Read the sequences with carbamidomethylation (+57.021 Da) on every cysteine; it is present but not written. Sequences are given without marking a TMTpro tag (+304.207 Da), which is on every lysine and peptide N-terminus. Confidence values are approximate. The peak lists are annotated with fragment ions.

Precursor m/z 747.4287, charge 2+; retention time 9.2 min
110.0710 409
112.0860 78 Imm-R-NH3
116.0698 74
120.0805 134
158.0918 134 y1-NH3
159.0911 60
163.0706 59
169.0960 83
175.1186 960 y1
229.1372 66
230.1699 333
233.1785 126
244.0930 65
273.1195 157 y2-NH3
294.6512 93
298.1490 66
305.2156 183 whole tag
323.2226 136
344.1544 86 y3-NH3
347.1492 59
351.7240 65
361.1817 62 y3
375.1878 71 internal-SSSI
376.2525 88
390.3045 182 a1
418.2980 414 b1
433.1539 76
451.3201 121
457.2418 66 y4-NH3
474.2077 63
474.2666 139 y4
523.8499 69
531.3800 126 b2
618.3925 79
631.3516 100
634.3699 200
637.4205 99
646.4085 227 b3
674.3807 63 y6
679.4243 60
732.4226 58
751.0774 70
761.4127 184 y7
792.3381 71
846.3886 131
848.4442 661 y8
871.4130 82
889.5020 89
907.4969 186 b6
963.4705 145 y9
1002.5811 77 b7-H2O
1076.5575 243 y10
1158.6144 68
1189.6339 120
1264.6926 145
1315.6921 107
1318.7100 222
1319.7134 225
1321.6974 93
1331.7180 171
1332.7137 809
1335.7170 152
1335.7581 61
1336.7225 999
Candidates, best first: {"LLDSSSILADR": "99%"}
Mods: only the fixed ones | Chemical formula: C58[13C]7H113N15[15N]2O22 | Calculated monoisotopic mass: 1492.8422 Da | Error: +0.5 ppm | Intensity explained: 41% | Precursor neutral mass: 1492.843 Da | Order not fixed by the main ion series: A9-D10

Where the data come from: Sample species: Homo sapiens. The sample: run type: fraction series; material: spinal cord tissue; extract: high-pH reversed-phase peptide fraction; fraction: 87. Proteolytic enzyme: trypsin. MS/MS on Orbitrap Astral, fragmentation by HCD.